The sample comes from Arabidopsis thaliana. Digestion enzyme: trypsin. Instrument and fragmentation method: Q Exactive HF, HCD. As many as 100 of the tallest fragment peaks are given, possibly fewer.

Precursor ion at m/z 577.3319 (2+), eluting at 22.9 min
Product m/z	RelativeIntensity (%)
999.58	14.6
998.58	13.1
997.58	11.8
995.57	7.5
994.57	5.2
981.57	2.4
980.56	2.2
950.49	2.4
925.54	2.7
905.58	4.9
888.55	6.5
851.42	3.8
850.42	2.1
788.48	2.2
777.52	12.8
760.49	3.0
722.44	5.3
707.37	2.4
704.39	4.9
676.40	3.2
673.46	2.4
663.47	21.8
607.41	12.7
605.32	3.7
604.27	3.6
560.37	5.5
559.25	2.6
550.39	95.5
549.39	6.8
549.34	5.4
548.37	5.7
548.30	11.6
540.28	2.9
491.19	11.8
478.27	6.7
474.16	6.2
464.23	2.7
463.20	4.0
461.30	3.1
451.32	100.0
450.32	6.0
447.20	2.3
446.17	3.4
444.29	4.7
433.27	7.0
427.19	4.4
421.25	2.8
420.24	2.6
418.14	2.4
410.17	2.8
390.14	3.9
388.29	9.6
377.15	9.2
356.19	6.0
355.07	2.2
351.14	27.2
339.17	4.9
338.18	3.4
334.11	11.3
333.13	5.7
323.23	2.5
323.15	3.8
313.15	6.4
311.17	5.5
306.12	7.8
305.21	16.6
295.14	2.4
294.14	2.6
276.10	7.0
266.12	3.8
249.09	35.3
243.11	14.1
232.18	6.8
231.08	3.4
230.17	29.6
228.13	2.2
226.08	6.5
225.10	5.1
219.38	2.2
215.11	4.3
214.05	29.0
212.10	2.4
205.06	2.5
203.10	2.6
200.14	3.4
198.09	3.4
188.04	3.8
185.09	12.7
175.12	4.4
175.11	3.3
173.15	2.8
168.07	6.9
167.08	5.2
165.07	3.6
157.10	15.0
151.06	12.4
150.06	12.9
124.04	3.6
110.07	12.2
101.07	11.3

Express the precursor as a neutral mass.
Subtract 1.00728 from the m/z and multiply the result by 2: 1152.649 Da.

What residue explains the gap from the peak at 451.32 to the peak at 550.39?
Subtraction gives 99.07, which matches the residue mass of valine (V) (99.07).

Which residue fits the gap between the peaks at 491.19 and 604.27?
It works out to 113.08, which fits leucine or isoleucine (L/I) (residue mass 113.08).

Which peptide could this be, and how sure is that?
TM(ox)QNIVK(tmtpro)
Confidence: high, 99%

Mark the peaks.
y_1 at 451.32; y_2 at 550.39; y_3 at 663.47; y_4 at 777.52; y_5 at 905.58; b_2 at 249.09; b_3 at 377.15; b_4 at 491.19; b_5 at 604.27; y_4-NH3 at 760.49; y_5-NH3 at 888.55; b_2-CH4SO at 185.09; b_2-H2O at 231.08; b_3-CH4SO at 313.15; b_4-CH4SO at 427.19; b_4-NH3 at 474.16; b_5-CH4SO at 540.28; a_4 at 463.20; QNI internal at 356.19; M(ox)QN internal at 390.14; immonium Q at 101.07; intact tag at 305.21

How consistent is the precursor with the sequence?
We calculate m/z 577.3321, so the error is -0.4 ppm.

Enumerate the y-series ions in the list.
y1, y2, y3, y4 and y5.